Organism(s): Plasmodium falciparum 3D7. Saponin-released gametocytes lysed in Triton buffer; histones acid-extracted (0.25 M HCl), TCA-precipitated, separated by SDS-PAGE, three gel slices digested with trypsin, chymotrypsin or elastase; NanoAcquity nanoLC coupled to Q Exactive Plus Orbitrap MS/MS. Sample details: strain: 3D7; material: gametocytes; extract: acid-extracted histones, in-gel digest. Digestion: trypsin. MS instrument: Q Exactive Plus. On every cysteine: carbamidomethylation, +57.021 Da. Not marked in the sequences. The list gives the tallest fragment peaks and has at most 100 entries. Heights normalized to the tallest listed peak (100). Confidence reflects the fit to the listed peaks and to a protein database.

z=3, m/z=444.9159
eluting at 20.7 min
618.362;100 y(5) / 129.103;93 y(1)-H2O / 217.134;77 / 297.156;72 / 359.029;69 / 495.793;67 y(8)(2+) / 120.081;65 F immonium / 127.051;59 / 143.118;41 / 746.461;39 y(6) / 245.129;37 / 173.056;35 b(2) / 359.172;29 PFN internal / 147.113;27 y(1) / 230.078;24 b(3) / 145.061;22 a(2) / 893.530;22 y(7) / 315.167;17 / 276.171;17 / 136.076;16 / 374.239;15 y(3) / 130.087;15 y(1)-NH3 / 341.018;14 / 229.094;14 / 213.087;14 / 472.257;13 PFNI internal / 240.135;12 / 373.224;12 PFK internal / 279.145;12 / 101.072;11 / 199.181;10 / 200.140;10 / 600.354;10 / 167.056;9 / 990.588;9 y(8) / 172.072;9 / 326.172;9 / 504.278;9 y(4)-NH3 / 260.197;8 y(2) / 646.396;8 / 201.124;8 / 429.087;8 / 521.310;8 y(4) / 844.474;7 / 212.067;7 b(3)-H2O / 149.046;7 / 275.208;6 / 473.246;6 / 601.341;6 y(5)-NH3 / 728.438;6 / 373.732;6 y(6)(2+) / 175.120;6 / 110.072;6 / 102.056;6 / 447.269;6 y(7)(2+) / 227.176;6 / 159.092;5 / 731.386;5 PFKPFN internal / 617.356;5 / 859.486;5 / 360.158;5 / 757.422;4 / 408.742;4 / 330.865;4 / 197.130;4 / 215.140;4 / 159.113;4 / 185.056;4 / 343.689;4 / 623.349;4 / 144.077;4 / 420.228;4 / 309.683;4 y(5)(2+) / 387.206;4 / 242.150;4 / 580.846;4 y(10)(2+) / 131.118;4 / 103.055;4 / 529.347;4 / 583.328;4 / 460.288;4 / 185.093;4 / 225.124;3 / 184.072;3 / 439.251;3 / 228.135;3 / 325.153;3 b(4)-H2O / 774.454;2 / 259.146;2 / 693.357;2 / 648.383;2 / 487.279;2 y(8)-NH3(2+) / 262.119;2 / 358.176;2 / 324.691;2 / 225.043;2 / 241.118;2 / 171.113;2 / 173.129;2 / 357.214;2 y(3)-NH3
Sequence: GDGIPFKPFNIK, 99%
PTMs: none
Share of listed intensity explained: 47%
Bonds covered: 10 of 11
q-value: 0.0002
Residues the ladder does not order: G1-D2